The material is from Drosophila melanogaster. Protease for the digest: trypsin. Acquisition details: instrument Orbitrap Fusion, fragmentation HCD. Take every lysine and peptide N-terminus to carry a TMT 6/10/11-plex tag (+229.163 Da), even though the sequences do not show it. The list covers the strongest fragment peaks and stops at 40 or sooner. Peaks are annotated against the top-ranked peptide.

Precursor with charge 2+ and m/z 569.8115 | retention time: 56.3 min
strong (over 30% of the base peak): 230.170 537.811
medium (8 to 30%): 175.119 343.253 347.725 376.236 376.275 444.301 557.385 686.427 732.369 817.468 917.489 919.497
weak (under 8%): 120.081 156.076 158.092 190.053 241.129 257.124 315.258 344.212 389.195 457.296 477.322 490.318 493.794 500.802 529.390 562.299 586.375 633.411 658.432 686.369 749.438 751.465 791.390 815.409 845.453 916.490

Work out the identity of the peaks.
y1 = 175.12, b1 = 343.25, b2 = 444.30, b3 = 557.39, b4 = 686.43, b5 = 817.47, y1-NH3 = 158.09, y3-CH4SO = 389.20, y6-CH4SO = 732.37, a1 = 315.26, a3 = 529.39, a4 = 658.43, precursor-CH4SO(2+) = 537.81, cleaved tag = 230.17

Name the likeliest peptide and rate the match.
1. ITLEMM[+15.9949]R, 90%
2. ITLEM[+15.9949]MR, 5%
Too few site-determining ions to place the modification firmly.

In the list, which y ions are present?
y1.

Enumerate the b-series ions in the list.
b1, b2, b3, b4 and b5.

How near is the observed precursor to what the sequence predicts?
The calculated m/z equals 569.8117; accordingly, the error equals -0.4 ppm.

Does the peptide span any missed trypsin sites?
Zero.